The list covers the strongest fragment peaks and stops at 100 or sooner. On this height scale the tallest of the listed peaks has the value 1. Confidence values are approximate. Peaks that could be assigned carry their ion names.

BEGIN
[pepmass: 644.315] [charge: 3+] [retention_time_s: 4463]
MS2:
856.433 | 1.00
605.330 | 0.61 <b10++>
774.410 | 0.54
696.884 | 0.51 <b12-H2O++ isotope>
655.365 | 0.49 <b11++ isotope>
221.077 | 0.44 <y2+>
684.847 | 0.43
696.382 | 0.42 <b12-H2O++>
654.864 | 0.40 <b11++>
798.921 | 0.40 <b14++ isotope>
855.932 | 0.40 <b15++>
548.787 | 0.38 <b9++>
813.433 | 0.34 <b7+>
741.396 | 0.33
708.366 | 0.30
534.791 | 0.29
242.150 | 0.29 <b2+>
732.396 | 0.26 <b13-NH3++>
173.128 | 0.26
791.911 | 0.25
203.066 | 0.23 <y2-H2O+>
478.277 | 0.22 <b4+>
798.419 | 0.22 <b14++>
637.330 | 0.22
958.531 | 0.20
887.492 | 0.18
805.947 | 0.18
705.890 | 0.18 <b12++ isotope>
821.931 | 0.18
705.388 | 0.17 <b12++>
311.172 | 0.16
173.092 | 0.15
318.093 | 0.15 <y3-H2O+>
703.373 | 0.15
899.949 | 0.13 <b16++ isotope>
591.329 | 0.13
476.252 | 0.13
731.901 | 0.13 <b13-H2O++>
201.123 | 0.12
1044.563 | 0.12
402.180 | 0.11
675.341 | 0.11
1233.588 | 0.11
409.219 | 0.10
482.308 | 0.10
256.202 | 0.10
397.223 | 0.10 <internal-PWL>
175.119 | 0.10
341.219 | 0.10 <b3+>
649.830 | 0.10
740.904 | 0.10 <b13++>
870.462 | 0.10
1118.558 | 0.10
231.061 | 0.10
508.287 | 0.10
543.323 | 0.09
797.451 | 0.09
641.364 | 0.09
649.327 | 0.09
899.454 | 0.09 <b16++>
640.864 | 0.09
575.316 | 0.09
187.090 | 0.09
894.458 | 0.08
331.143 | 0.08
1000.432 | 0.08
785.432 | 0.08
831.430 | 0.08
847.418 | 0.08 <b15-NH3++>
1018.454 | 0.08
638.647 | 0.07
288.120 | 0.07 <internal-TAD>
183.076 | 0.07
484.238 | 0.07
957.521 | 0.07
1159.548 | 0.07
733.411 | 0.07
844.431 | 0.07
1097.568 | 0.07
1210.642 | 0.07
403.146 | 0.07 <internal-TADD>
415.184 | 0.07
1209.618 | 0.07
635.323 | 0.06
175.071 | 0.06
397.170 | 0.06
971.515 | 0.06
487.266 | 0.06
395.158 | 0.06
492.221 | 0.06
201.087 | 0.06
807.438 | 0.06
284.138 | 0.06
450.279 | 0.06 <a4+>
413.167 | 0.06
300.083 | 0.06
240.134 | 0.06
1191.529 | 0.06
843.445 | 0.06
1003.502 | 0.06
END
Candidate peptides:
1) IQVHPTHPWLVTADDSD (confidence 99%)
Modified residues: none
Monoisotopic mass: 1929.9221 Da
Share of listed intensity explained: 43%
Backbone bonds with an ion: 12 of 16
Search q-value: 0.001
Precursor neutral mass: 1929.923 Da
Residues whose order the peaks leave open: I1-Q2, P5-H7, P8-W9

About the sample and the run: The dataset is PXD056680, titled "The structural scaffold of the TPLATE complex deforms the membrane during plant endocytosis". Taxon: Arabidopsis thaliana. The proteins were cleaved with trypsin.